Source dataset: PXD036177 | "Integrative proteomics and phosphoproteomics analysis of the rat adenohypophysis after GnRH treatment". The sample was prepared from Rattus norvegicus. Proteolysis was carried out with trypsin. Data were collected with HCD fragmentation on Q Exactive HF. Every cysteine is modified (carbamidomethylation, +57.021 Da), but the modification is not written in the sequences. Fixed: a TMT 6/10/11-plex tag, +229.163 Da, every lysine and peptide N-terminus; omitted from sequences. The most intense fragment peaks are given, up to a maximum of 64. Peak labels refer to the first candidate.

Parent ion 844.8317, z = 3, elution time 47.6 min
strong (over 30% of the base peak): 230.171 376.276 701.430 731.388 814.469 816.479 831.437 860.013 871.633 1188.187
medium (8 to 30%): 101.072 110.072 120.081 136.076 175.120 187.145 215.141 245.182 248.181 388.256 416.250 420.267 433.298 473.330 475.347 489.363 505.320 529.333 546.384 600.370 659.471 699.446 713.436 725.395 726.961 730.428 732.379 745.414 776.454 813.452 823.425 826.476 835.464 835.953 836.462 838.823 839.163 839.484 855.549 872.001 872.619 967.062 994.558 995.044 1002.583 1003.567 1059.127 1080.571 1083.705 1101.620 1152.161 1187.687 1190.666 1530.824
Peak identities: 230.17 [whole tag]; 860.01 [y13++]; 814.47 [b5+]; 376.28 [y1+]; 831.44 [b12++]; 871.63 [y6+]; 839.16 [p-NH3+++]; 416.25 [b1+]; 1059.13 [y17++]; 529.33 [b2+]; 110.07 [immonium H]; 433.30 [y2+]; 600.37 [b3+]; 726.96 [y11++]; 1002.58 [y16++]; 1083.71 [y8+]; 699.45 [b4+]; 725.40 [b10++]; 967.06 [y15++]; 546.38 [y3+]; 838.82 [p-H2O+++]; 1080.57 [b7+]; 388.26 [a1+]; 659.47 [y4+]
Interpretation: WLAVDHENVRPDIVLLGK
Posterior probability: 99%
Modifications: only the fixed ones
Molecular formula: C111[13C]8H192N28[15N]2O30
Matched intensity: 48%
Bonds covered: 12 of 17
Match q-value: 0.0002
Protein's organism: Rattus norvegicus